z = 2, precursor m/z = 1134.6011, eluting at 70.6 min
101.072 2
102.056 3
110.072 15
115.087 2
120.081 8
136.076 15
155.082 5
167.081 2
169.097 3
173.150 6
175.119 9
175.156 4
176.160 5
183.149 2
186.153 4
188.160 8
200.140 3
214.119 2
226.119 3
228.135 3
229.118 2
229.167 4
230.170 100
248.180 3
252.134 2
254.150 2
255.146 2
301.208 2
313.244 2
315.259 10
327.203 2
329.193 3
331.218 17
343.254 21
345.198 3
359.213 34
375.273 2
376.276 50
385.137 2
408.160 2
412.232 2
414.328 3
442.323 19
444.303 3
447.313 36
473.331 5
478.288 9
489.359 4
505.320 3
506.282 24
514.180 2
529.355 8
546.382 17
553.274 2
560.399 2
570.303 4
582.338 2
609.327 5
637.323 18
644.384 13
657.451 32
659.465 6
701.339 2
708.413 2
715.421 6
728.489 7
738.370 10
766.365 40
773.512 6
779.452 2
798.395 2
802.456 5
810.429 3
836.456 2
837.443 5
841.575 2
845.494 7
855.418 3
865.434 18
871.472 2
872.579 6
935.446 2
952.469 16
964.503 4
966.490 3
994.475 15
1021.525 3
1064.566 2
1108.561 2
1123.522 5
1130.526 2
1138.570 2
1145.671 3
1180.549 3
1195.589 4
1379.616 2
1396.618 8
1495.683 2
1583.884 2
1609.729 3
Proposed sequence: [+229.1629]-EFMEVEEGTDVNIVAK[+229.1629]
Est. probability: 0.99
Intensity explained: 59%; Bonds covered: 14 of 15; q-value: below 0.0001; Species: Mus musculus; Observed mass: 2267.188 Da
What each peak is:
376.276: y1 +K[+229.1629]
447.313: y2 +A
546.382: y3 +V
659.465: y4 +I
773.512: y5 +N
872.579: y6 +V
1145.671: y9 +GTD
359.213: b1 +[+229.1629]-E
506.282: b2 +F
637.323: b3 +M
766.365: b4 +E
865.434: b5 +V
994.475: b6 +E
1123.522: b7 +E
1180.549: b8 +G
1396.618: b10 +TD
1495.683: b11 +V
1609.729: b12 +N
529.355: y3-NH3
331.218: a1
478.288: a2
609.327: a3
738.370: a4
837.443: a5
200.140: internal NI-CO
214.119: internal VN
228.135: internal NI
229.118: internal EV
327.203: internal VNI
408.160: internal FME
102.056: immonium E
120.081: immonium F
230.170: whole tag

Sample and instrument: The sample analysed here came from Mus musculus. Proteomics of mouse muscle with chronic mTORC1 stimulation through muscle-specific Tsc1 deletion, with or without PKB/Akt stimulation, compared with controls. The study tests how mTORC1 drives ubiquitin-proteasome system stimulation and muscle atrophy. Recorded for this sample: material: skeletal muscle. Peptides were generated by digestion with trypsin. The peptides were measured on Q Exactive HF.